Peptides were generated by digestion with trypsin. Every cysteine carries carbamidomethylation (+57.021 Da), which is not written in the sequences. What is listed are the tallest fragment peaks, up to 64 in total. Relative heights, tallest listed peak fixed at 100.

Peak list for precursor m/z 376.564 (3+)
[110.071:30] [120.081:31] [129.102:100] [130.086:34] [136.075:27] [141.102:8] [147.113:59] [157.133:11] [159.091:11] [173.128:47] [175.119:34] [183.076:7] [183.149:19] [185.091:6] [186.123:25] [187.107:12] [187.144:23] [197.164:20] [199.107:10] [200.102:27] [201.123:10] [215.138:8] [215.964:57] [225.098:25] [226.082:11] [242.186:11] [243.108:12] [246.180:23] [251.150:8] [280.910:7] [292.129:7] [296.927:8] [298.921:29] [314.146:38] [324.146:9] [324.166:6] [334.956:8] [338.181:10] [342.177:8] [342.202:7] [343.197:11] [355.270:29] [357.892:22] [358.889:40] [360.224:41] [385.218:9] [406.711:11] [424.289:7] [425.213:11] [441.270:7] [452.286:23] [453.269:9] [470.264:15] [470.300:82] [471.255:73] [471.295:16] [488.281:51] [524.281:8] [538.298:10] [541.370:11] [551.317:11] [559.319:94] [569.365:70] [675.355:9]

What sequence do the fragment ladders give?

Charge 3+ and m/z 376.564 put the neutral mass of the precursor at 1126.670 Da.

Series: y; read from: C-terminus; start: water plus a proton (19.018):
y1 147.113: +128.095 = K
y2 246.180: +99.067 = V
y3 360.224: +114.044 = N
y4 488.281: +128.057 = Q
y5 559.319: +71.038 = A
Last y ion to whole peptide (MH+): 568.36 = a gap, not read here

Take a proton (1.007) as the start and read the b series from the N-terminus:
b2 242.186: +241.179 = a gap (could be K + L/I, in either order)
b3 355.270: +113.084 = L/I
b4 470.300: +115.030 = D
b5 569.365: +99.065 = V

Partial sequence: [241.179 Da]LDVAQNVK. Mass does not tell L from I, so L stands for either.

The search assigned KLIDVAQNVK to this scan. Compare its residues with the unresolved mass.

KL weighs 241.179, for the gap of 241.179.
The peptide's calculated mass is 1126.671 Da.

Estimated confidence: 0.99
Identified fragments:
| m/z | ion |
|---|---|
| 129.102 | y1-H2O+ |
| 559.319 | y5+ |
| 470.300 | b4+ |
| 471.255 | y4-NH3+ |
| 569.365 | b5+ |
| 147.113 | y1+ |
| 488.281 | y4+ |
| 360.224 | y3+ |
| 314.146 | internal AQN |
| 130.086 | y1-NH3+ |
| 355.270 | b3+ |
| 200.102 | internal AQ |
| 452.286 | b4-H2O+ |
| 246.180 | y2+ |
| 243.108 | internal QN |
| 242.186 | b2+ |
| 541.370 | a5+ |
| 343.197 | y3-NH3+ |
| 453.269 | b4-NH3+ |
| 342.177 | internal QNV |
| 342.202 | internal LID |
| 441.270 | internal LIDV |